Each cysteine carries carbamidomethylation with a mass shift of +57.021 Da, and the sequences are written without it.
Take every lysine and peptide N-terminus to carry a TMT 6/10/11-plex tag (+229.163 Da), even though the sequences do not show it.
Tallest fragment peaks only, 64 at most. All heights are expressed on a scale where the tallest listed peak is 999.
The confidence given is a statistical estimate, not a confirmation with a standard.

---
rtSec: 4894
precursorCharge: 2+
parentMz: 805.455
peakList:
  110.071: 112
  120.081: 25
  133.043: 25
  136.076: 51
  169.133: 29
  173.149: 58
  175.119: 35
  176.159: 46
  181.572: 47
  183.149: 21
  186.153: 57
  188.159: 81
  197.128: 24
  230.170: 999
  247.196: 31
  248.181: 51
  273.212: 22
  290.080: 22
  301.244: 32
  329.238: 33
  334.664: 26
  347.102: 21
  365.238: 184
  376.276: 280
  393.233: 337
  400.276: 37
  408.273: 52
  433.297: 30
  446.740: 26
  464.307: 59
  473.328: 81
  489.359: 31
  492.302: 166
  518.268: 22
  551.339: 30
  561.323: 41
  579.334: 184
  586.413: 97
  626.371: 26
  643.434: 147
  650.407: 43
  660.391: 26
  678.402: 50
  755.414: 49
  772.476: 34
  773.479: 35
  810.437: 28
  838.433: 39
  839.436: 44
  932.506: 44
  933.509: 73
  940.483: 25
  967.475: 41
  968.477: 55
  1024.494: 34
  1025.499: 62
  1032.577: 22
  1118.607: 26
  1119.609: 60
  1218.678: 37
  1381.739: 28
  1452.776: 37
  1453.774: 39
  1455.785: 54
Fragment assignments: 376.28: y(1)+ | 489.36: y(2)+ | 586.41: y(3)+ | 643.43: y(4)+ | 772.48: y(5)+ | 932.51: y(6)+ | 1118.61: y(8)+ | 393.23: b(1)+ | 492.30: b(2)+ | 579.33: b(3)+ | 678.40: b(4)+ | 838.43: b(5)+ | 967.48: b(6)+ | 1024.49: b(7)+ | 561.32: b(3)-H2O+ | 660.39: b(4)-H2O+ | 365.24: a(1)+ | 464.31: a(2)+ | 551.34: a(3)+ | 650.41: a(4)+ | 810.44: a(5)+ | 290.08: CE internal | 347.10: CEG internal | 133.04: imm C(cam) | 136.08: imm Y | 230.17: whole tag
Best candidate: YVSVCEGPLK (99%)
Modified residues: only the fixed ones; Molecular formula: C67[13C]8H122N14[15N]2O20S; Theoretical neutral mass: 1608.8951 Da; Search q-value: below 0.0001; Taxon: Mus musculus; Neutral mass: 1608.895 Da; Order not shown by the fragments: none

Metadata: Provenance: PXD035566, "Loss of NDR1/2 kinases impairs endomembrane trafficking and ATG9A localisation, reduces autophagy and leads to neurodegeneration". The sample is from Mus musculus. Recorded for this sample: strain: C57BL/6J background; material: hippocampus; time: postnatal day 20; extract: total proteome (phospho-enrichment flow-through), high-pH reversed-phase fraction; tmt mix: 5 control and 5 Ndr1/2 double knockout hippocampi; fraction: high-pH fraction 4. The digesting enzyme was trypsin. The peptide ions were fragmented by HCD; the mass spectrometer was Orbitrap Eclipse.